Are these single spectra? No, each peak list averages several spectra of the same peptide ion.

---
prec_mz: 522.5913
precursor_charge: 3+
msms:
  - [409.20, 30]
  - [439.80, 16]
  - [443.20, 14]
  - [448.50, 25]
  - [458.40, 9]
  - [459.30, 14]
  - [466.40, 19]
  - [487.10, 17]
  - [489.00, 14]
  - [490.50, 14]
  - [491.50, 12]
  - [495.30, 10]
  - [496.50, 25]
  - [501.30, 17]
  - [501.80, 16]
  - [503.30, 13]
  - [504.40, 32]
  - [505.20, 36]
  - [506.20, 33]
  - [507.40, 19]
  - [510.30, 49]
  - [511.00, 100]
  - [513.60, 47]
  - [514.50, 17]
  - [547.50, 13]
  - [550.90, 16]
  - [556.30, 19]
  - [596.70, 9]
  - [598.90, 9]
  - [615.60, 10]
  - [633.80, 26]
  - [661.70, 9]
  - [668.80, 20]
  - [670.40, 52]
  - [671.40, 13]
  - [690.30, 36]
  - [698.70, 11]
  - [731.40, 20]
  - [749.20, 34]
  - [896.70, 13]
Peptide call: HSAFLNFDSVETAK (very high)
Modified residues: none; Order not fixed by the main ion series: H1-F4, D8-S9, V10-K14
Labelled peaks: 409.20 [b7 2+], 443.20 [b4], 510.30 [b9 2+], 547.50 [y5], 556.30 [b5], 670.40 [b6], 749.20 [y7]

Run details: The material is from Schizosaccharomyces pombe. The technique used to fragment the peptides was CID. Fragment masses are of low resolution, good to about 0.5 m/z.